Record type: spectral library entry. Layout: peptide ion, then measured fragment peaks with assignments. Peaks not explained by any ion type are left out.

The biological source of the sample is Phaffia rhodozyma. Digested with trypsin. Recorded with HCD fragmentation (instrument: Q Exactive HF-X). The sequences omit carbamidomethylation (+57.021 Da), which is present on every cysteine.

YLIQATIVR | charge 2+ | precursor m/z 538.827
```text
136.08, 85 = immonium Y
175.12, 38 = y1
249.16, 100 = a2
257.16, 7 = y2-NH3
274.19, 7 = y2
277.15, 64 = b2
335.21, 8 = y6-H2O++
488.32, 13 = y4
559.36, 62 = y5
670.39, 12 = y6-NH3
687.41, 84 = y6
800.50, 86 = y7
913.58, 7 = y8
```
ID confidence: 99%

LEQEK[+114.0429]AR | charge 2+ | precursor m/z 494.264
```text
175.12, 16 = y1
215.14, 79 = a2
230.11, 3 = EQ-CO internal
240.10, 7 = EQ-H2O internal
243.13, 35 = b2
246.16, 20 = y2
258.11, 7 = EQ internal
300.17, 1 = y4-H2O++
364.20, 27 = y5-H2O++
364.69, 20 = y5-NH3++
371.19, 5 = b3
373.20, 2 = y5++
428.72, 15 = y6-H2O++
437.72, 2 = y6++
488.29, 26 = y3
500.24, 1 = QEK[+114.0429] internal
599.33, 3 = y4-H2O
617.34, 41 = y4
727.39, 8 = y5-H2O
728.37, 17 = y5-NH3
745.39, 100 = y5
856.43, 6 = y6-H2O
857.42, 4 = y6-NH3
874.44, 29 = y6
```
ID confidence: 99%

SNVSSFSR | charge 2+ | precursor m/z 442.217
```text
120.08, 55 = immonium F
158.09, 17 = y1-NH3
175.12, 58 = y1
184.07, 11 = b2-H2O
185.06, 13 = b2-NH3
202.08, 88 = b2
256.13, 21 = VSS-H2O internal
274.14, 7 = VSS internal
301.15, 8 = b3
409.22, 10 = y3
496.25, 40 = y4
583.28, 100 = y5
682.35, 35 = y6
```
ID confidence: 99%

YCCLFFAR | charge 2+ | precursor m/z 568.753
```text
120.08, 21 = immonium F
133.04, 12 = immonium C(cam)
136.08, 100 = immonium Y
158.09, 4 = y1-NH3
175.12, 29 = y1
229.13, 4 = y2-NH3
246.13, 6 = CL-CO internal
246.16, 7 = y2
274.12, 8 = CL internal
296.11, 8 = a2
321.07, 5 = CC internal
324.10, 18 = b2
376.20, 5 = y3-NH3
393.22, 18 = y3
421.19, 7 = CLF internal
434.15, 6 = CCL internal
484.13, 6 = b3
487.22, 7 = y7++
540.29, 39 = y4
653.38, 37 = y5
796.38, 4 = y6-NH3
813.41, 87 = y6
973.44, 28 = y7
```
ID confidence: 99%